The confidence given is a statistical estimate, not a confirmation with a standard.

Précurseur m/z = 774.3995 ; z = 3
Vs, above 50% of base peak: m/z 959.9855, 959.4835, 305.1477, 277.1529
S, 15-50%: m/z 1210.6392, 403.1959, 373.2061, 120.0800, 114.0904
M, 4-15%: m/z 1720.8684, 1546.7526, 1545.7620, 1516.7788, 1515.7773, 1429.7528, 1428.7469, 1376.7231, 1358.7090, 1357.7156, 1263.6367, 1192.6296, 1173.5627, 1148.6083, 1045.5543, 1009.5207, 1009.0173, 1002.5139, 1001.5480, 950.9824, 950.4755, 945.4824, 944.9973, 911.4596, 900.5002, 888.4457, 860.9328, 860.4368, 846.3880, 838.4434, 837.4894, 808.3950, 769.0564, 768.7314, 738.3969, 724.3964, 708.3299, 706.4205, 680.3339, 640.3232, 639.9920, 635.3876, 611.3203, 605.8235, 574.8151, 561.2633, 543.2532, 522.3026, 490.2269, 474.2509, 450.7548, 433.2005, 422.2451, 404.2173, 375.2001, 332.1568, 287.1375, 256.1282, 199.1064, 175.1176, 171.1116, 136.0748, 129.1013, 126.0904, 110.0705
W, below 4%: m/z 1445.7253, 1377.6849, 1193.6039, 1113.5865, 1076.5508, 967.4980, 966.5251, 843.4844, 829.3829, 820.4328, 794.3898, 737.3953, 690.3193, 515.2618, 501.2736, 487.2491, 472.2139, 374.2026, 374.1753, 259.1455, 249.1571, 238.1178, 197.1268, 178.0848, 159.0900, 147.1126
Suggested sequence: (+42.01)-VYVPTGFSAFPFELLHTPEK
Certainty: 0.99
Modified residues: acetylation on the N-terminus | Calculated monoisotopic mass: 2320.1780 Da | Mass error: -0.6 ppm | Share of listed intensity explained: 69% | From protein: Epoxide hydrolase 1 (EPHX1, P07099) | Position in protein: 392-411 | Species: Homo sapiens | Observed mass: 2320.177 Da
Fragment annotation: y1 at 147.1126; y3 at 373.2061; y4 at 474.2509; y5 at 611.3203; y6 at 724.3964; y7 at 837.4894; y8 at 966.5251; y9 at 1113.5865; y10 at 1210.6392; y10(2+) at 605.8235; y11 at 1357.7156; y12 at 1428.7469; y13 at 1515.7773; y15(2+) at 860.4368; y17(2+) at 959.4835; y17(3+) at 639.9920; y18(2+) at 1009.0173; b2 at 305.1477; b3 at 404.2173; b4 at 501.2736; y1-H2O at 129.1013; y10-H2O at 1192.6296; y10-NH3 at 1193.6039; y17-H2O(2+) at 950.4755; y17-NH3(2+) at 950.9824; b2-H2O at 287.1375; a1 at 114.0904; a2 at 277.1529; precursor-NH3(3+) at 768.7314; internal PT-CO at 171.1116; internal VP at 197.1268; internal PT at 199.1064; internal PTG-H2O at 238.1178; internal PTG at 256.1282; internal PTGF at 403.1959; internal PFEL at 487.2491; internal PTGFS at 490.2269; internal PTGFSA at 561.2633; internal PFELLH at 737.3953; imm(H) at 110.0705; imm(F) at 120.0800; imm(Y) at 136.0748; y17(3+) 13C at 640.3232; y15(2+) 13C at 860.9328; y17(2+) 13C at 959.9855; y18(2+) 13C at 1009.5207; y11 13C at 1358.7090; y13 13C at 1516.7788

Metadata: The sample derives from Homo sapiens. Digest: trypsin. Note that fragmentation was by HCD.